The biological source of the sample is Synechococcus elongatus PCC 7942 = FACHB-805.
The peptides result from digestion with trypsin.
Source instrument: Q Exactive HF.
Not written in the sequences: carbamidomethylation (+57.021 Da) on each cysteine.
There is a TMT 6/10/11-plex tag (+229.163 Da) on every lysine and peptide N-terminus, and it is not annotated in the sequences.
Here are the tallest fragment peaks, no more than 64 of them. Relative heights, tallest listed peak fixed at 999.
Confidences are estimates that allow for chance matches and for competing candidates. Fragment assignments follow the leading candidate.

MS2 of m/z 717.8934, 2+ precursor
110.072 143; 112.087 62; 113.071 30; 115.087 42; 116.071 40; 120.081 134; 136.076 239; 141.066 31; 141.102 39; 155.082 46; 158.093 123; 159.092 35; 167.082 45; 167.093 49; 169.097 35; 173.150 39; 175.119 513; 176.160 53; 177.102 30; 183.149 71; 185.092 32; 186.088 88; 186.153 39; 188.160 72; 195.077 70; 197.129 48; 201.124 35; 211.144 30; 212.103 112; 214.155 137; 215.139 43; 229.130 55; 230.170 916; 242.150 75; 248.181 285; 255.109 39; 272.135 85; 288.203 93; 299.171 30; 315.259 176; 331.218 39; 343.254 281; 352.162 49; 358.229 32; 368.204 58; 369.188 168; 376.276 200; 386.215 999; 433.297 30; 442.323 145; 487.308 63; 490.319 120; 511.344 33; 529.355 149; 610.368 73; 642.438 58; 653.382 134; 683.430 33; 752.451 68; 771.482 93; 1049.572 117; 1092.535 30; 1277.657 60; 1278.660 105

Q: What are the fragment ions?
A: y(1) +R 175.119; y(3) +PN 386.215; y(9) 1092.535; b(1) +I 343.254; b(2) +V 442.323; b(3) +S 529.355; b(4) +I 642.438; b(5) +E 771.482; b(7) +YD 1049.572; y(1)-NH3 158.093; y(2)-NH3 272.135; y(3)-H2O 368.204; y(3)-NH3 369.188; b(3)-H2O 511.344; a(1) 315.259; internal SI 201.124; internal PN 212.103; imm R-NH3 112.087; imm Y 136.076; whole tag 230.170

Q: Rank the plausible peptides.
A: IVSIEYDPNR 99%

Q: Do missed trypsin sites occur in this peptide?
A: Missed cleavages: none.

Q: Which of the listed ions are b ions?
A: b1, b2, b3, b4, b5 and b7.